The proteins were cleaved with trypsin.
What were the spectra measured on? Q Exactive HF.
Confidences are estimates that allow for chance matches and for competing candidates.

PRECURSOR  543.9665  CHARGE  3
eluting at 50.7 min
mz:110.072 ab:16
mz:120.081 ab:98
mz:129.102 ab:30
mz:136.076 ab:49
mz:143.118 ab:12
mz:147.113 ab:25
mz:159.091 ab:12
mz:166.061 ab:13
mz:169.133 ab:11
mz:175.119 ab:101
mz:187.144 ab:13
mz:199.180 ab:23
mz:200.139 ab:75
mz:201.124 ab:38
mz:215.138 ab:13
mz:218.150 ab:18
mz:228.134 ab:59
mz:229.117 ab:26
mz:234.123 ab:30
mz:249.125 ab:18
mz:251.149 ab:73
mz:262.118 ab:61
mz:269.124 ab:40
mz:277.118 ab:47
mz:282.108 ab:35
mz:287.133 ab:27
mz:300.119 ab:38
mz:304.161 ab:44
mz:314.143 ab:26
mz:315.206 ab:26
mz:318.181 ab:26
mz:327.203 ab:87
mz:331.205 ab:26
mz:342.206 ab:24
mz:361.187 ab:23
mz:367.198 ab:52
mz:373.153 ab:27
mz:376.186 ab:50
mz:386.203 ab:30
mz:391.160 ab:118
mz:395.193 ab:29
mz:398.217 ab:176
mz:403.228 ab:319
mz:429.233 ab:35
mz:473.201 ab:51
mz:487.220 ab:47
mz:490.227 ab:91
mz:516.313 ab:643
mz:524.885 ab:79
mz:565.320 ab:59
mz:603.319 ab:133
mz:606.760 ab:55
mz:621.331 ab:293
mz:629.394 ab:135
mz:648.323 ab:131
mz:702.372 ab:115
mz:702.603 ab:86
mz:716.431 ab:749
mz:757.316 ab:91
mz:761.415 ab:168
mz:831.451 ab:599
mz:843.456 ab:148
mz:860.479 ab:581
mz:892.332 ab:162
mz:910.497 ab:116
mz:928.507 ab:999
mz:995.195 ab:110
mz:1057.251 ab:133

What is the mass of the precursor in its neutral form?
Multiplying (m/z − 1.00728) by 3 gives a neutral mass of 1628.878 Da.

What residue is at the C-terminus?
Residue: arginine (R).

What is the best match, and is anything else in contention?
VLNFEVPDSLLVER (99%)

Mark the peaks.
[(175.119, "y1"), (304.161, "y2"), (403.228, "y3"), (516.313, "y4"), (629.394, "y5"), (315.206, "y5++"), (716.431, "y6"), (831.451, "y7"), (928.507, "y8"), (327.203, "b3"), (603.319, "b5"), (702.372, "b6"), (287.133, "y2-NH3"), (386.203, "y3-NH3"), (910.497, "y8-H2O"), (200.139, "LN-CO internal"), (201.124, "SL internal"), (228.134, "LN internal"), (229.117, "EV internal"), (234.123, "NF-CO internal"), (249.125, "FE-CO internal"), (262.118, "NF internal"), (277.118, "FE internal"), (282.108, "PDS-H2O internal"), (300.119, "PDS internal"), (376.186, "FEV internal"), (391.160, "NFE internal"), (429.233, "DSLL internal"), (490.227, "NFEV internal"), (120.081, "immonium F")]

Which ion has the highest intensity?
m/z 928.507: y8, the last 8 residues (PDSLLVER), charge 1+.

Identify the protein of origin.
adenylate kinase (PPAR00522_LOCUS13274, A0A7S0V1Q0, Polytomella parva), residues 138 to 151.

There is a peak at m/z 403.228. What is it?
The ion y3 gives the peak at m/z 403.228; it corresponds to the last 3 residues (VER), charge 1+.